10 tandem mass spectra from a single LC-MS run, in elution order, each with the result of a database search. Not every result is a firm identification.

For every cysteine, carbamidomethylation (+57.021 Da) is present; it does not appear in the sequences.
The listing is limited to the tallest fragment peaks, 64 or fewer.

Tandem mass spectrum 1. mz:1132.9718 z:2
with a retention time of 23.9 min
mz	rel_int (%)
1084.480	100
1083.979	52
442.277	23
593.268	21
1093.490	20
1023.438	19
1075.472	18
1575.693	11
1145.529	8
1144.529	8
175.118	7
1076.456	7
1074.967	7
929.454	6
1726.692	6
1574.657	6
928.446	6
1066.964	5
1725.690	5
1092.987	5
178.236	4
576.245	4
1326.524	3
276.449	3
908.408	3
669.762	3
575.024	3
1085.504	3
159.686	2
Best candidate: RASYDSVEDSSESENS(ph)PVAR
Conf.: 75%
Not ruled out: RASYDSVEDSSES(ph)ENSPVAR (10%)
Protein match: Protein piccolo (Pclo, Q9QYX7) | Location: 1442-1461
Labelled peaks for the leading candidate:
  1084.480 p-H3PO4++ 13C
  1083.979 p-H3PO4++
  442.277 y4
  593.268 b5
  1023.438 b9
  1145.529 y11-H3PO4 13C
  1144.529 y11-H3PO4
  175.118 y1
  1726.692 b16-H3PO4 13C
  1725.690 b16-H3PO4
  576.245 b5-NH3
  1326.524 b12
  908.408 b8

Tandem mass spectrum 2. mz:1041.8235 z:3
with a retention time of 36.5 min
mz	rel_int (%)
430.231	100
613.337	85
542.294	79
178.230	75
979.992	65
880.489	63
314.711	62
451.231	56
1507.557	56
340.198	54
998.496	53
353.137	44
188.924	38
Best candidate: KAEAAAAPAVAPGPAQPGHVS(ph)PTPATTS(ph)PGEK
Conf.: 25%
Not ruled out: KAEAAAAPAVAPGPAQPGHVSPT(ph)PATTS(ph)PGEK (10%); KAEAAAAPAVAPGPAQPGHVS(ph)PT(ph)PATTSPGEK (5%)
Labelled peaks for the leading candidate:
  430.231 y4
  613.337 b7
  542.294 b6
  979.992 b21++
  880.489 b10
  451.231 PGPAQ internal

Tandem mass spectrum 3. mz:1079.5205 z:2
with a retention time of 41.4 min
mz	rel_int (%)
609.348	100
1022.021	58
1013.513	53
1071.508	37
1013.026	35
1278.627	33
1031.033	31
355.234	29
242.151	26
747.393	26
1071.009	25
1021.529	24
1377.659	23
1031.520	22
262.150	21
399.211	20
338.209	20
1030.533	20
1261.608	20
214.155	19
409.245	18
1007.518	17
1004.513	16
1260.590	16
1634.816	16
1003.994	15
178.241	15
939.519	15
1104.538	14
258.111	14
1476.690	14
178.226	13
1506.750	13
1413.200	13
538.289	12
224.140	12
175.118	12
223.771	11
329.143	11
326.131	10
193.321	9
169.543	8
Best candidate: QLLAEQVSSHTTSS(ph)PLHSR
Conf.: 75%
Not ruled out: QLLAEQVSSHTTS(ph)SPLHSR (5%)
Labelled peaks for the leading candidate:
  609.348 y5
  1071.508 p-NH3++ 13C
  1278.627 b12-NH3
  1031.033 p-H3PO4++ 13C
  355.234 b3
  242.151 b2
  1071.009 p-NH3++
  262.150 y2
  399.211 y3
  338.209 b3-NH3
  1030.533 p-H3PO4++
  214.155 a2
  409.245 b4-NH3
  258.111 EQ internal
  538.289 b5-NH3
  224.140 b2-H2O
  175.118 y1
  329.143 AEQ internal

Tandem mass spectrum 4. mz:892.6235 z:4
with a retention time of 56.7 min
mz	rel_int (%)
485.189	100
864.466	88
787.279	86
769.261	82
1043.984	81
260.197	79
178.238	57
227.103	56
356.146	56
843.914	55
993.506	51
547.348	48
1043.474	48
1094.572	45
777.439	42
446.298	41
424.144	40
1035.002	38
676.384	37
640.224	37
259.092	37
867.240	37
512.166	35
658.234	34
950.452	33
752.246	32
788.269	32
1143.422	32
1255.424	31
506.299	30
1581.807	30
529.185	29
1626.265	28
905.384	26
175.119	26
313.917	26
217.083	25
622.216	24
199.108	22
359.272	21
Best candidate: ESES(ph)DQEPEEEIGMTSEKNDETESTETSVLK
Conf.: 80%
Not ruled out: ES(ph)ESDQEPEEEIGMTSEKNDETESTETSVLK (5%)
Protein match: Ankyrin-2 (Ank2, Q8C8R3) | Location: 1425-1455
Labelled peaks for the leading candidate:
  485.189 EPEE internal
  864.466 y8
  787.279 b7-H3PO4
  1043.984 y19++ 13C
  260.197 y2
  356.146 EPE internal
  993.506 y9
  547.348 y5
  1043.474 y19++
  1094.572 y10
  777.439 y7
  446.298 y4
  676.384 y6
  867.240 b7-H2O
  658.234 b6-H3PO4
  217.083 b2
  359.272 y3

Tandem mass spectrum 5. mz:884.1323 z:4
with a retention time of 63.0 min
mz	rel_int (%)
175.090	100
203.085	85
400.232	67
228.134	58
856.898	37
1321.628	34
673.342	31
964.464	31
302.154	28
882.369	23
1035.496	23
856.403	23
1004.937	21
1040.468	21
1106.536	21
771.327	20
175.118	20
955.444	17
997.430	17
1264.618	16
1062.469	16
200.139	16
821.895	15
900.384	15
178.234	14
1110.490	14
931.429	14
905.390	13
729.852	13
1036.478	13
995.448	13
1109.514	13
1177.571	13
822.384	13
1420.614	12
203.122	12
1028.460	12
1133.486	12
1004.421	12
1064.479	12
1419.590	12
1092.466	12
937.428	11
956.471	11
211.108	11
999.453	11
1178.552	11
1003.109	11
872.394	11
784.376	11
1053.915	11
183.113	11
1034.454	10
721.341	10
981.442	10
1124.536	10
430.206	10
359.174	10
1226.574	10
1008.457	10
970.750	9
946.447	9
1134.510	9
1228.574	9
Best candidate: AMVQVSDQTMHSIPTS(ph)PSHGSAAAYQGFS(ph)PQR
Conf.: 90%
Not ruled out: none
Calculated mass: 3532.4942 Da | Share of listed intensity explained: 54% | Protein match: Pleckstrin homology domain containing, family A member 5 (Plekha5, E9Q6H8) | Location: 535-566
Labelled peaks:
  175.090 a2
  203.085 b2
  400.232 y3
  228.134 VQ internal
  1321.628 y13-H3PO4
  673.342 y6-H3PO4
  964.464 y8-H3PO4
  302.154 b3
  1035.496 y9-H3PO4
  1106.536 y10-H3PO4
  771.327 y6
  175.118 y1
  1264.618 y12-H3PO4
  200.139 VQ-CO internal
  821.895 y16-H3PO4++
  905.390 y17-H3PO4++
  729.852 y14-H3PO4++
  1177.571 y11-H3PO4
  1133.486 y9
  1004.421 y19-H3PO4++
  1419.590 y13
  430.206 b4
  359.174 MVQ internal

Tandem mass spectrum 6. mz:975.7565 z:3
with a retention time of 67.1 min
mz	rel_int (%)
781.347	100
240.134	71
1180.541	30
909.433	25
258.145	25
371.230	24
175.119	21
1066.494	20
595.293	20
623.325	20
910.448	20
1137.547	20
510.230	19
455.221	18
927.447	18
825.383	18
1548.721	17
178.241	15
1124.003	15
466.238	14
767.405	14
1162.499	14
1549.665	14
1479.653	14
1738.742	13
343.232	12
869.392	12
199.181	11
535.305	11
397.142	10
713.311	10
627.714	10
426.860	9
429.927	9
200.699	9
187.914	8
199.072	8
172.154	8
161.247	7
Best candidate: GSIILDS(ph)GHLSTAS(ph)SSDDLKGEEGSFR
Conf.: 10%
Not ruled out: GSIILDS(ph)GHLSTASS(ph)SDDLKGEEGSFR (10%); GSIILDS(ph)GHLS(ph)TASSSDDLKGEEGSFR (10%); GSIILDSGHLSTAS(ph)S(ph)SDDLKGEEGSFR (5%)
Labelled peaks for the leading candidate:
  781.347 y7
  240.134 b3-H2O
  909.433 y8
  258.145 b3
  371.230 b4
  175.119 y1
  595.293 y5
  1137.547 y10
  455.221 y8++
  466.238 y4
  343.232 a4

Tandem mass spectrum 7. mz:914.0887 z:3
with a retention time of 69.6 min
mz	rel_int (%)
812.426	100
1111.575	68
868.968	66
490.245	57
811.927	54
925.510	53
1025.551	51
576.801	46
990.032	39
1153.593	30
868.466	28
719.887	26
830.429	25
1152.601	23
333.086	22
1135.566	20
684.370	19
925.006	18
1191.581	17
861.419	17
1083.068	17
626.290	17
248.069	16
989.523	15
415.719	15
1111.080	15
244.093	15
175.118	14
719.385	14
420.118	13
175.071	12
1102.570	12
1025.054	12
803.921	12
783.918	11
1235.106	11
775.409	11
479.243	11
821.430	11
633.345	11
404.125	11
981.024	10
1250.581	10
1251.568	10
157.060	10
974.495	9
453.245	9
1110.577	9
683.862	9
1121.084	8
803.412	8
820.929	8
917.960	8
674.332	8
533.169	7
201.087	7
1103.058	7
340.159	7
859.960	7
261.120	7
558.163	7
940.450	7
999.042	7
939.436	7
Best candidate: SSSCGDAELLGQATLPVGS(ph)PSRPMSR
Conf.: 98%
Not ruled out: none
Calculated mass: 2739.2357 Da | Share of listed intensity explained: 46% | Protein match: Phospholipid transfer protein C2CD2L (C2cd2l, Q80X80) | Location: 356-381
Labelled peaks:
  812.426 y7-H2O
  490.245 y4
  811.927 y16-H3PO4++
  576.801 y11-H3PO4++
  868.466 y17-H3PO4++
  830.429 y7
  1152.601 y11-H3PO4
  333.086 CGD internal
  925.006 y18-H3PO4++
  248.069 SC internal
  989.523 y19-H3PO4++
  415.719 y7++
  1111.080 y22-H3PO4++
  244.093 b3-H2O
  175.118 y1
  719.385 y14-H3PO4++
  420.118 SCGD internal
  175.071 b2
  1025.054 y20-H3PO4++
  633.345 y12-H3PO4++
  404.125 b4-H2O
  1250.581 y11
  157.060 b2-H2O
  683.862 y13-H3PO4++
  201.087 AE internal

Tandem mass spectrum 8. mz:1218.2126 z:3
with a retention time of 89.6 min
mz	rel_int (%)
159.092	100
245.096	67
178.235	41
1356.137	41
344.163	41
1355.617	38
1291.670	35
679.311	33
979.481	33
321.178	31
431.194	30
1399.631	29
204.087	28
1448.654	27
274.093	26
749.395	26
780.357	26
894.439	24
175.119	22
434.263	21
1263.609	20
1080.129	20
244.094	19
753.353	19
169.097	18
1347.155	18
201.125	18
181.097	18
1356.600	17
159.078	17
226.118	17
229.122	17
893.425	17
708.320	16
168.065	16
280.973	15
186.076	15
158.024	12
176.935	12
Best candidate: DLWPM(ox)VSPEDTQSLSFSEES(ph)PSKETSLDISSK
Conf.: 45%
Not ruled out: DLWPM(ox)VS(ph)PEDTQSLSFSEESPSKETSLDISSK (10%); DLWPM(ox)VSPEDTQSLSFS(ph)EESPSKETSLDISSK (10%); DLWPM(ox)VSPEDTQSLS(ph)FSEESPSKETSLDISSK (10%)
Labelled peaks for the leading candidate:
  159.092 W immonium
  344.163 PM(ox)V internal
  1355.617 y25-H3PO4++
  1291.670 y12
  979.481 y9
  321.178 y3
  431.194 PM(ox)VS internal
  1448.654 y27-H3PO4++
  749.395 y7
  434.263 y4
  201.125 a2
  229.122 b2

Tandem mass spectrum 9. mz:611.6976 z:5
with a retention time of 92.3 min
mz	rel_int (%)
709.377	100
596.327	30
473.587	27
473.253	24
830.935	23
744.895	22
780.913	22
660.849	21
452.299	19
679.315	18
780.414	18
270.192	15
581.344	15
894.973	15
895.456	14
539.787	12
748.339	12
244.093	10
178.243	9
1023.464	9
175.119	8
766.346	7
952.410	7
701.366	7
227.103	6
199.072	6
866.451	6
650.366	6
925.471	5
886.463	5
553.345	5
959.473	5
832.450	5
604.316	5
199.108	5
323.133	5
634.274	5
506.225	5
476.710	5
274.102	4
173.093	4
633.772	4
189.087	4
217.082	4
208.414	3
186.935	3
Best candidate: RLS(ph)LESEGANEGATAAPELSALEEAFRR
Conf.: 99%
Not ruled out: none
Calculated mass: 3053.4455 Da | Share of listed intensity explained: 86% | Protein match: Tubulin polymerization-promoting protein (Tppp, Q7TQD2) | Location: 29-56
Labelled peaks:
  709.377 y12++
  596.327 y10++
  473.587 y12+++ 13C
  473.253 y12+++
  830.935 y15++
  744.895 y13++
  780.913 y14++ 13C
  660.849 y11++
  452.299 b4-H3PO4
  679.315 b5
  780.414 y14++
  270.192 b2
  581.344 b5-H3PO4
  894.973 y17++
  539.787 y9++
  244.093 NE internal
  1023.464 b9
  175.119 y1
  766.346 b6
  952.410 b8
  227.103 PE internal
  199.072 ES-H2O internal
  866.451 y16++
  925.471 b9-H3PO4
  886.463 y17-NH3++
  959.473 y18++
  199.108 PE-CO internal
  634.274 b11++ 13C
  476.710 b8++
  274.102 SEG internal
  173.093 AT internal
  633.772 b11++
  189.087 ES-CO internal
  217.082 ES internal

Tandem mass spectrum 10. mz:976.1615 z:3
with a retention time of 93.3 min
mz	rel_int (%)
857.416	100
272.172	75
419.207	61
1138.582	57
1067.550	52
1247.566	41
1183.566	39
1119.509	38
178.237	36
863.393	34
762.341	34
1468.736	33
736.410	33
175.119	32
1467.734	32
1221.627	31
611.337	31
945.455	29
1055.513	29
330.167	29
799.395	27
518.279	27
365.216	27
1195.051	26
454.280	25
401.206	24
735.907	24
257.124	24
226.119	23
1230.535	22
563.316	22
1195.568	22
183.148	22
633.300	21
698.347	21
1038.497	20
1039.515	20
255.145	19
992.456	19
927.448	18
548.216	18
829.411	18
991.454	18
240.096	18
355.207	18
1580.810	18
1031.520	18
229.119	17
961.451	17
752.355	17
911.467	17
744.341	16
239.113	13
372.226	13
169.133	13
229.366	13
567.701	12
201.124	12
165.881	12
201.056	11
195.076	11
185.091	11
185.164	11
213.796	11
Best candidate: IPVPSS(ph)PVPIATIDLVQQQTEDVM(ox)PR
Conf.: 65%
Not ruled out: IPVPS(ph)SPVPIATIDLVQQQTEDVM(ox)PR (30%)
Protein match: Major facilitator superfamily domain-containing protein 6 (Mfsd6, Q8CBH5) | Location: 642-667
Labelled peaks for the leading candidate:
  857.416 b8
  272.172 y2
  419.207 y3
  1138.582 b11
  1067.550 b10
  1247.566 y10
  1183.566 y10-CH4SO
  1119.509 y9
  863.393 y7
  762.341 y6
  1468.736 b14 13C
  175.119 y1
  1467.734 b14
  1221.627 b12-H2O
  611.337 PIATID internal
  1055.513 y9-CH4SO
  330.167 TID internal
  799.395 y7-CH4SO
  518.279 y4
  454.280 y4-CH4SO
  401.206 ATID internal
  257.124 QQ internal
  1230.535 y10-NH3
  563.316 b6-H3PO4
  183.148 a2
  633.300 y5
  698.347 y6-CH4SO
  255.145 y2-NH3
  992.456 y8 13C
  927.448 y8-CH4SO
  991.454 y8
  355.207 y3-CH4SO
  229.119 ID internal
  744.341 y6-H2O
  201.124 ID-CO internal
  185.091 PS internal

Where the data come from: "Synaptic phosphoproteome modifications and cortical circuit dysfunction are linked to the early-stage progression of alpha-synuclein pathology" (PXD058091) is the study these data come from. Biological source: Mus musculus. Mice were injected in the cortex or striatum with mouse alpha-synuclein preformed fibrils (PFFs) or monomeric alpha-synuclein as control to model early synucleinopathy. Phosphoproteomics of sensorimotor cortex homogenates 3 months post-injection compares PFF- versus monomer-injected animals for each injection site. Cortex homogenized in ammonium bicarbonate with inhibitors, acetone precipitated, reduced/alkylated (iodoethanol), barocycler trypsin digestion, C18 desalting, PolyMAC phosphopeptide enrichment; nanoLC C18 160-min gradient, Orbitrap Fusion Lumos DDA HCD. Recorded for this sample: strain: C57; material: sensorimotor cortex homogenate; treatment: alpha-synuclein preformed fibrils; time: 3 months post-injection; extract: phosphopeptide enrichment (PolyMAC). The proteins underwent trypsin digestion. Acquired on Orbitrap Fusion Lumos with HCD.